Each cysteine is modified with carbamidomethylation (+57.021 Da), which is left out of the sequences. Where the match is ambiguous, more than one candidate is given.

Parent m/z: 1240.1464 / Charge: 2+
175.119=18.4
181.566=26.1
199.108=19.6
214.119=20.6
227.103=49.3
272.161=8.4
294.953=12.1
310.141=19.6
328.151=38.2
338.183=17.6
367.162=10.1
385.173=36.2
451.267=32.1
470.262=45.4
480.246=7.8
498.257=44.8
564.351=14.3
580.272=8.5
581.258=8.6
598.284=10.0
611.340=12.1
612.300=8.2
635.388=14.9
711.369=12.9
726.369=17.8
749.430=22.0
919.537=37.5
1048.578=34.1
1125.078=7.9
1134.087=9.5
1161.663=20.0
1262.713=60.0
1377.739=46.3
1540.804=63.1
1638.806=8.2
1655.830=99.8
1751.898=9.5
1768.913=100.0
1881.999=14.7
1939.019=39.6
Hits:
1) VNPETGIIDYDTLEK(ac)NAILYR: confident
Molecular formula: C111H175N27O37
Mass error: +5.7 ppm
Bonds covered: 17 of 20
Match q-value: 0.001
Organism: Saccharomyces cerevisiae
Observed mass: 2478.278 Da
Residues whose order the peaks leave open: V1-N2, P3-T5
Peak annotations: 175.119: y(1) | 199.108: internal PE-CO | 214.119: b(2) | 227.103: internal PE | 272.161: internal TGI | 310.141: internal PET-H2O | 328.151: internal PET | 338.183: y(2) | 385.173: internal PETG | 451.267: y(3) | 498.257: internal PETGI | 564.351: y(4) | 580.272: b(6)-H2O | 581.258: b(6)-NH3 | 598.284: b(6) | 611.340: internal PETGII | 635.388: y(5) | 711.369: b(7) | 749.430: y(6) | 919.537: y(7) | 1048.578: y(8) | 1125.078: y(19)-NH3^2+ | 1161.663: y(9) | 1262.713: y(10) | 1377.739: y(11) | 1540.804: y(12) | 1638.806: y(13)-NH3 | 1655.830: y(13) | 1751.898: y(14)-NH3 | 1768.913: y(14) | 1881.999: y(15) | 1939.019: y(16)

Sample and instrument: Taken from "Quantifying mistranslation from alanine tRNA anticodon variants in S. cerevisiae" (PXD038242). The sample is from Saccharomyces cerevisiae. Sample conditions: material: cells; medium: medium lacking leucine and uracil. The peptides come from proteins digested with trypsin. Measured on Orbitrap Eclipse (HCD).